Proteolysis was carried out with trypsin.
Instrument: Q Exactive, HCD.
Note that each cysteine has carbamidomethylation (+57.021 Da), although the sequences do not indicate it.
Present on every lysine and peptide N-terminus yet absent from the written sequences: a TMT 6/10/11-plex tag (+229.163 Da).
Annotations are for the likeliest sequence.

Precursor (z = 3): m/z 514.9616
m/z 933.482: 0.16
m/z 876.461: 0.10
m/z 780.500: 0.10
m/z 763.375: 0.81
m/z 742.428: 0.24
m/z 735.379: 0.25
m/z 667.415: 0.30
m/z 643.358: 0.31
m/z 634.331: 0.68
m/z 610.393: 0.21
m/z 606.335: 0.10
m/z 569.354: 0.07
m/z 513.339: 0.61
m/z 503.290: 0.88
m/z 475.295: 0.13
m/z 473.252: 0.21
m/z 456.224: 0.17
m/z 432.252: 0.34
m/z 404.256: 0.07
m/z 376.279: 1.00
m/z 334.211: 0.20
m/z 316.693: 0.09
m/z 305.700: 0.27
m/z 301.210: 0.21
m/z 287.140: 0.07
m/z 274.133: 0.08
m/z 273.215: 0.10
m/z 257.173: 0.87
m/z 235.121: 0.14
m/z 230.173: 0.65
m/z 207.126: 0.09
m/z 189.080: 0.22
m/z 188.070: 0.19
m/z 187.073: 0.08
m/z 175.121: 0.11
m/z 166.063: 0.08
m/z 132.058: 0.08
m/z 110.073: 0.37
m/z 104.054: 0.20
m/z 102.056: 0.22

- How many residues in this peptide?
  Number of residues: 10.

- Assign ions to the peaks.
  376.28: y1 +K, 513.34: y2 +H, 257.17: y2++, 610.39: y3 +P, 305.70: y3++, 667.42: y4 +G, 334.21: y4++, 780.50: y5 +L, 301.21: b1 +A, 432.25: b2 +M, 503.29: b3 +A, 634.33: b4 +M, 763.38: b5 +E, 876.46: b6 +L, 933.48: b7 +G, 273.22: a1, 404.26: a2, 475.30: a3, 606.34: a4, 735.38: a5, 207.13: int PH-CO, 235.12: int PH, 102.06: immonium E, 104.05: immonium M, 110.07: immonium H, 230.17: cleaved tag

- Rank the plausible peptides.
  AMAMELGPHK (confident, 99%)